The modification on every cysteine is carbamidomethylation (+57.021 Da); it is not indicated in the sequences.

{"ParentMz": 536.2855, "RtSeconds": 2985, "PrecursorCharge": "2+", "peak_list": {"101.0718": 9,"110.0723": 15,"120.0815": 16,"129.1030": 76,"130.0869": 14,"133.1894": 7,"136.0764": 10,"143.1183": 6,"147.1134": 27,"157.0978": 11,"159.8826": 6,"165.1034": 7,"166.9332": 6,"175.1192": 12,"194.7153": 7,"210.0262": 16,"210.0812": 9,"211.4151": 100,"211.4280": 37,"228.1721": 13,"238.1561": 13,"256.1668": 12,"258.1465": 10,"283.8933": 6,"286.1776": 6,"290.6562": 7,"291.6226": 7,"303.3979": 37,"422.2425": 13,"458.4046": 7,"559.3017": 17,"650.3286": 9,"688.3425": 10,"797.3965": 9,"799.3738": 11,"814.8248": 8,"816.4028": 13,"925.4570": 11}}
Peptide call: [+27.9949]-KVQEHFQK
Match confidence: 80%
Close rivals: K[+27.9949]VQEHFQK (5%)
Peak identities for the leading candidate: 101.0718 [imm Q]; 110.0723 [imm H]; 120.0815 [imm F]; 129.1030 [a1]; 130.0869 [y1-17]; 147.1134 [y1]; 157.0978 [b1]; 228.1721 [a2]; 238.1561 [b2-18]; 256.1668 [b2]; 258.1465 [y2-17]; 422.2425 [y3]; 559.3017 [y4]; 650.3286 [b5]; 688.3425 [y5]; 797.3965 [b6]; 799.3738 [y6-17]; 816.4028 [y6]; 925.4570 [b7]

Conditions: Material from Drosophila melanogaster was analysed. Proteolysis was carried out with trypsin. These are HCD spectra.